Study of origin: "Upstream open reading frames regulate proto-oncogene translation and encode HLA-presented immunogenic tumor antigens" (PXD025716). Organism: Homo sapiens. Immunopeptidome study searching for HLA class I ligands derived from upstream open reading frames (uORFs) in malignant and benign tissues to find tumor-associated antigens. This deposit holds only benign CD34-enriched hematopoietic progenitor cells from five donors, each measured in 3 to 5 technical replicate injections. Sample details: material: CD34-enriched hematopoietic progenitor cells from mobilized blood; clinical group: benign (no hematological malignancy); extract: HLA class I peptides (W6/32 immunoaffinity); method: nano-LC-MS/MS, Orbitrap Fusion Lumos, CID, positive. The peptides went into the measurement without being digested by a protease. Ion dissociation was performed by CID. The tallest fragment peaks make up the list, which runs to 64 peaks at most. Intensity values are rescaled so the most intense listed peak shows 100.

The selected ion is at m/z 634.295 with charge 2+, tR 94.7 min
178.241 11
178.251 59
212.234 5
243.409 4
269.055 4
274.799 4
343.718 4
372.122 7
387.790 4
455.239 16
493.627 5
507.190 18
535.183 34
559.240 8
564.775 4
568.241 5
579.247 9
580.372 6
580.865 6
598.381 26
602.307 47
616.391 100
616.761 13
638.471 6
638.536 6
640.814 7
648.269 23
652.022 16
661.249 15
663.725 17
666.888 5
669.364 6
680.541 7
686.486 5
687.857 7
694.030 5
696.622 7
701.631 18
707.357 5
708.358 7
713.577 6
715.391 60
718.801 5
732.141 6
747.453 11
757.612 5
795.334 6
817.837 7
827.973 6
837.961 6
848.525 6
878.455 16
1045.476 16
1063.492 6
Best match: EEMYLFHIW, probability 99%
PTMs: none
From protein: Sushi domain-containing protein 1 (SUSD1, Q6UWL2)
Protein's organism: Homo sapiens
Residues the ladder does not order: E1-M3, H7-I8
Identified fragments:
178.241 11 ?
178.251 59 ?
212.234 5 ?
243.409 4 ?
269.055 4 ?
274.799 4 ?
343.718 4 ?
372.122 7 b(3)-H2O
387.790 4 ?
455.239 16 y(3)
493.627 5 ?
507.190 18 ?
535.183 34 b(4)-H2O
559.240 8 ?
564.775 4 ?
568.241 5 ?
579.247 9 ?
580.372 6 ?
580.865 6 ?
598.381 26 ?
602.307 47 y(4)
616.391 100 ?
616.761 13 ?
638.471 6 ?
638.536 6 ?
640.814 7 ?
648.269 23 b(5)-H2O
652.022 16 ?
661.249 15 ?
663.725 17 ?
666.888 5 ?
669.364 6 ?
680.541 7 ?
686.486 5 ?
687.857 7 ?
694.030 5 ?
696.622 7 ?
701.631 18 ?
707.357 5 ?
708.358 7 ?
713.577 6 ?
715.391 60 y(5)
718.801 5 ?
732.141 6 ?
747.453 11 ?
757.612 5 ?
795.334 6 b(6)-H2O
817.837 7 ?
827.973 6 ?
837.961 6 ?
848.525 6 ?
878.455 16 y(6)
1045.476 16 b(8)-H2O
1063.492 6 b(8)